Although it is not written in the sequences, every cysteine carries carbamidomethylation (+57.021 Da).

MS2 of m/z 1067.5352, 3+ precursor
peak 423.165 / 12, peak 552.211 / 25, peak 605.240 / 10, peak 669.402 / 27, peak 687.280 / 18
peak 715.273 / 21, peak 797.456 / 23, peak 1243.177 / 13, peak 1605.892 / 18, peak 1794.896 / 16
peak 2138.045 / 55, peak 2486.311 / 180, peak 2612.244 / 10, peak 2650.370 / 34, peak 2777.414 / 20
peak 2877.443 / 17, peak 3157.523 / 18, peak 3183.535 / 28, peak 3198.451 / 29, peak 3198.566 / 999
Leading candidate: DVTSDSGSISVSGLTPGTEYTYSVQPIINGR - 0.60; alternatively YCVEYPNCPAELVKPIHELAVQAVANSK with an M+1 precursor - 0.15
Another sequence also explains some of the peaks.
Matched peaks, taking the likeliest candidate: y6+ at 669.402; y7+ at 797.456; y16+ at 1794.896; b6+ at 605.240

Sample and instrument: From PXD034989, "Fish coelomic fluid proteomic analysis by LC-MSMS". The proteins had been digested by trypsin. Instrument: timsTOF Pro.